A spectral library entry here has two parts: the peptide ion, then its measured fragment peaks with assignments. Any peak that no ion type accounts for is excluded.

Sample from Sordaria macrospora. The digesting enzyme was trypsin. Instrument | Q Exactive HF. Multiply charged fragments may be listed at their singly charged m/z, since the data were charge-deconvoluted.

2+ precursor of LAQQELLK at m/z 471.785
84.045;0.067 imm. E-H2O
84.082;0.112 imm. K-NH3
86.097;1.000 imm. L/I
101.072;0.115 imm. Q
129.103;0.168 y1-H2O
130.087;0.085 y1-NH3
147.113;0.190 y1
157.134;0.397 a2
185.129;0.213 b2
260.198;0.111 y2
370.720;0.083 y6-H2O++
373.282;0.050 y3
502.324;0.046 y4
630.383;0.084 y5
741.417;0.173 y6-NH3
758.442;0.125 y6
829.479;0.170 y7
Probability correct: 0.99